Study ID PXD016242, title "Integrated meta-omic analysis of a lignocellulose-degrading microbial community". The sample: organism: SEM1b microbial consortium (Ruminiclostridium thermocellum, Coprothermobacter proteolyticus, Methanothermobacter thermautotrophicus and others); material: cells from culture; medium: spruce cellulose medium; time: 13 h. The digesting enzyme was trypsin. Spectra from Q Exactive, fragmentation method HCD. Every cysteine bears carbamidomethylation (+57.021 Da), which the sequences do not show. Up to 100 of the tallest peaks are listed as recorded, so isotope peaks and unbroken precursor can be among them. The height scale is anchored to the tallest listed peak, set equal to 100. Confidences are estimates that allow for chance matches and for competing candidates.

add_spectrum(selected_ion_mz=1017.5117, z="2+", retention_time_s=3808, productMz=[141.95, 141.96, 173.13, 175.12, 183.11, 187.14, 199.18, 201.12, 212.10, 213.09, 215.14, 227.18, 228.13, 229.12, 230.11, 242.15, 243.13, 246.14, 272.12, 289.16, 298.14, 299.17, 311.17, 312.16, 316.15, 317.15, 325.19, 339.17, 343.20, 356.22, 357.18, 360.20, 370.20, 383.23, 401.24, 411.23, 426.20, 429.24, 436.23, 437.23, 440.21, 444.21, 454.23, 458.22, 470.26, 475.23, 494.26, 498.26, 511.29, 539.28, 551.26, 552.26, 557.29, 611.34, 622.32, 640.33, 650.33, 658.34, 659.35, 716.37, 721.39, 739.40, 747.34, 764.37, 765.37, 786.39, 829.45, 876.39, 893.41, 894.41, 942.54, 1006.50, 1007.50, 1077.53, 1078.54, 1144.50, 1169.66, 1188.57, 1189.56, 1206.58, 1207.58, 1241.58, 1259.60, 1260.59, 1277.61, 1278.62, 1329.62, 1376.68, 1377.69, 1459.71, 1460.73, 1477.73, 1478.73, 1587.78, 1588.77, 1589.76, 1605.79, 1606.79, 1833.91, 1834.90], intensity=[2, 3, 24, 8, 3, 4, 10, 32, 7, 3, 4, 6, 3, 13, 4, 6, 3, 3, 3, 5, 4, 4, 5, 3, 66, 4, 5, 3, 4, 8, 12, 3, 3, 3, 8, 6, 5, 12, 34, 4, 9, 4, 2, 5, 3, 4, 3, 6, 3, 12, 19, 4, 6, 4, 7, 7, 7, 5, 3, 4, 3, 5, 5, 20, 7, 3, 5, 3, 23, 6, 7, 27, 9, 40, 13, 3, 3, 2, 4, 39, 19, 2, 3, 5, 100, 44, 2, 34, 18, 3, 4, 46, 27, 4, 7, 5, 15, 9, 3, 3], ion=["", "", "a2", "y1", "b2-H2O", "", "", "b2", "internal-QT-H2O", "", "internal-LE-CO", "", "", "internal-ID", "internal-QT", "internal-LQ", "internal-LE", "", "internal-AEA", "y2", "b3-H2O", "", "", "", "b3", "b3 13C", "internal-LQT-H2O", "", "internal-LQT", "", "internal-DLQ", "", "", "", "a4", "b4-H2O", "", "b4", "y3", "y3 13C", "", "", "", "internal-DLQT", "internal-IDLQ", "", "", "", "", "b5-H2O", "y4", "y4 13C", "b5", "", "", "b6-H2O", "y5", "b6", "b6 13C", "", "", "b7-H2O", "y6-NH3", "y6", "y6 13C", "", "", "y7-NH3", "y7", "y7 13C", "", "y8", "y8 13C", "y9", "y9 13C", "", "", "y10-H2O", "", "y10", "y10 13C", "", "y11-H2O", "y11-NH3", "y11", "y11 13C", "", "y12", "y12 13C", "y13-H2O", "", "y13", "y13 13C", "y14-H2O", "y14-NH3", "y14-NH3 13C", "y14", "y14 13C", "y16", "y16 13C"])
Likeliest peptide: SIDLQTVAEALENVDFNR - high, 99%
Modified residues: none
Chemical formula: C87H140N24O32
Monoisotopic mass: 2033.0065 Da
Error: +1.1 ppm
Matched intensity: 85%
Bond coverage: 16 of 17
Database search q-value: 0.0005
Precursor neutral mass: 2033.009 Da
Stretches of unproven order: S1-I2